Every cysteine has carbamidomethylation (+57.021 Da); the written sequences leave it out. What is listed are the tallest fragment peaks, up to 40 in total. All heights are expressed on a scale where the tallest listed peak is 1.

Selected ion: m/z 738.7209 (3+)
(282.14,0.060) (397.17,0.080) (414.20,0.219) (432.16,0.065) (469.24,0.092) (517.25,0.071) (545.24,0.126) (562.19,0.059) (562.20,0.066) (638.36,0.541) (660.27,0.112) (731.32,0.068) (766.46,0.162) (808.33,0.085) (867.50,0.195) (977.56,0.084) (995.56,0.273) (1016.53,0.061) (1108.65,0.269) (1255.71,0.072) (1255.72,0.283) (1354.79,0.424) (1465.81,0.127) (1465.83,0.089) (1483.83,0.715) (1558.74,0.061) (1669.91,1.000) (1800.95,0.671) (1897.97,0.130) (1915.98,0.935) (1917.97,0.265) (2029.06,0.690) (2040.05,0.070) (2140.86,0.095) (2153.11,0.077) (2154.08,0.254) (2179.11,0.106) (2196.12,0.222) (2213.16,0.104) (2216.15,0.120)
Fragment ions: 638.36 (y_6), 766.46 (y_7 +K), 867.50 (y_8 +T), 995.56 (y_9 +Q), 1108.65 (y_10 +I), 1255.71 (y_11 +F), 1354.79 (y_12 +V), 1483.83 (y_13 +E), 1669.91 (y_14 +W), 1800.95 (y_15 +M), 1915.98 (y_16 +D), 2029.06 (y_17 +L), 414.20 (b_4), 545.24 (b_5 +M), 731.32 (b_6 +W), 977.56 (y_9-H2O), 1465.81 (y_13-H2O), 1897.97 (y_16-H2O), 282.14 (b_3-NH3), 397.17 (b_4-NH3), 517.25 (a_5), 562.20 (int DMWE)
Sequence: ANLDMWEVFIQTKPGLSHK [very strong, 99%]
PTMs: none | Calculated monoisotopic mass: 2213.1303 Da | Error: +4.8 ppm | Share of listed intensity explained: 76% | Precursor neutral mass: 2213.141 Da | Order taken from the database: A1-N2, P14-K19

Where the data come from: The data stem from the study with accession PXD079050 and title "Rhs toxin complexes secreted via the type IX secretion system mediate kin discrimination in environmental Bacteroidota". This one is from Chryseobacterium nematophagum. Peptides were generated by digestion with trypsin. Instrument used: timsTOF HT.